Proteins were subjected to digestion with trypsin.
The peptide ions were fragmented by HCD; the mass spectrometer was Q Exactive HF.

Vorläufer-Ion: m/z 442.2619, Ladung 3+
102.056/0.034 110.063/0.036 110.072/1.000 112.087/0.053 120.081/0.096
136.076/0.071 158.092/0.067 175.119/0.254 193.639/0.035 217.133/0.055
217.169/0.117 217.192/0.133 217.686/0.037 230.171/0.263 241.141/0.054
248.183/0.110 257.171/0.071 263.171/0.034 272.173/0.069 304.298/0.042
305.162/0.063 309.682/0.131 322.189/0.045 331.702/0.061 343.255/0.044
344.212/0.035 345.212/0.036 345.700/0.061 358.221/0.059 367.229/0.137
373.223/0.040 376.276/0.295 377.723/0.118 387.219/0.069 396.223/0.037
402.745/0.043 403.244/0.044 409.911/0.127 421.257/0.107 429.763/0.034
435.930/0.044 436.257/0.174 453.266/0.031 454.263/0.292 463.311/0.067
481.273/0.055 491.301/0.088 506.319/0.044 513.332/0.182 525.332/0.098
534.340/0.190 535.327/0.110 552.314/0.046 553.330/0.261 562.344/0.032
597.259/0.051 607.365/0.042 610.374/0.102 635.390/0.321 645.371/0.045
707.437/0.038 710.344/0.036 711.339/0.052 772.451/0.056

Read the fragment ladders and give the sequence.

Given a precursor m/z of 442.2619 and a charge of 3+, the neutral mass equals 1323.764 Da.

From the C-terminus, the y series, with water plus one proton (19.018) as its origin:
y1 175.119: +156.101 = R
y2 322.189: +147.070 = F
y3 421.257: +99.068 = V
y4 534.340: +113.083 = L/I
y5 635.390: +101.050 = T
y6 772.451: +137.061 = H
Going from the last y ion to the whole peptide (MH+): 552.32 = maybe H + W, after taking off the terminal +229.16; order not shown

b series | from N-terminus | start H+ (1.007):
b1 367.229: +366.222 = H with the terminal +229.16
b2 454.263: +87.034 = S
b3 553.330: +99.067 = V

The match is the peptide (+229.16)-HSVHTLVFR. Its calculated mass is 1323.761 Da. The mass differences alone cannot distinguish L from I.

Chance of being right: 99%
Ion assignments: 110.072 Imm-H | 635.390 y5 | 454.263 b2 | 230.171 cleaved tag | 553.330 b3 | 175.119 y1 | 534.340 y4 | 367.229 b1 | 309.682 y5-NH3^2+ | 377.723 y6-H2O^2+ | 535.327 b3-H2O | 421.257 y3 | 525.332 a3 | 120.081 Imm-F | 387.219 b5-H2O^2+ | 158.092 y1-NH3 | 305.162 y2-NH3 | 345.700 b4^2+ | 772.451 y6 | 112.087 Imm-R-NH3 | 322.189 y2 | 403.244 y3-H2O | 396.223 b5^2+